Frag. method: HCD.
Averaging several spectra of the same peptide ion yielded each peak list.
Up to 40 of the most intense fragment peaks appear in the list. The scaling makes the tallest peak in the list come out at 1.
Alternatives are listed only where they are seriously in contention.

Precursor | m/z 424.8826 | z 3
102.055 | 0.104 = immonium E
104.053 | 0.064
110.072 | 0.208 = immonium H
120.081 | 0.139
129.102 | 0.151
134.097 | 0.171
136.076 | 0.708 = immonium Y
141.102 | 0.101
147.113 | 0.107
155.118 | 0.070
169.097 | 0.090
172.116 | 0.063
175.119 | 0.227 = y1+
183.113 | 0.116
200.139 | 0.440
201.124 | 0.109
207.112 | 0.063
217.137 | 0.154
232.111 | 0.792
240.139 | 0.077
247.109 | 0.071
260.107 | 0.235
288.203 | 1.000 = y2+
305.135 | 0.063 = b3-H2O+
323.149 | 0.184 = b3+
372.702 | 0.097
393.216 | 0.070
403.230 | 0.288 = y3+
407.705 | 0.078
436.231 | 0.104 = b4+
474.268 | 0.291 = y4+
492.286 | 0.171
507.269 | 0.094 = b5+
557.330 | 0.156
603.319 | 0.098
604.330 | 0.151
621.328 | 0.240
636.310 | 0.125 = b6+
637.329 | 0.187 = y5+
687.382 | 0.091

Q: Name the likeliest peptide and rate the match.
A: GQHIAEYADLR
Probability correct: 0.99

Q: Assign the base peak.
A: What appears at m/z 288.203 is y2+, namely the last 2 residues (LR), charge 1+.

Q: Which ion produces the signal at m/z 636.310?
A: The peak at m/z 636.310 is the ion b6+, which here means the first 6 residues (GQHIAE), charge 1+.

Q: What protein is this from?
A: Anaerobic glycerol-3-phosphate dehydrogenase subunit A (glpA, P0A9C0), residues 213 to 223.

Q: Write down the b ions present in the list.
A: b3, b4, b5 and b6.